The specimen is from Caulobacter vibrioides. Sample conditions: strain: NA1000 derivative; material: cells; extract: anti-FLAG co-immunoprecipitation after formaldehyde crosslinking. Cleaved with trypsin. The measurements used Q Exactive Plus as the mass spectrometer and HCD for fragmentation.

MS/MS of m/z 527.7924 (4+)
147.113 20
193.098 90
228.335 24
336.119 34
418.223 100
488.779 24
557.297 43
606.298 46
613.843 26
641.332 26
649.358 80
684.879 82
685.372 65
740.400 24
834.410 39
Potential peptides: {"DRVQAAVAALHYRPNISAR": "90%"}
PTMs: none
Elemental formula: C91H150N32O26
Calculated monoisotopic mass: 2107.1399 Da
Intensity explained: 42%
Bonds covered: 6 of 18
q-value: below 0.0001
Source protein: LacI-family transcriptional regulator (CCNA_02132, A0A0H3C9V7)
Observed mass: 2107.140 Da
Fragment assignments:
y12++ 684.879
y11++ 649.358
y9++ 557.297
y10++ 613.843
b6 641.332
y8++ 488.779
b7 740.400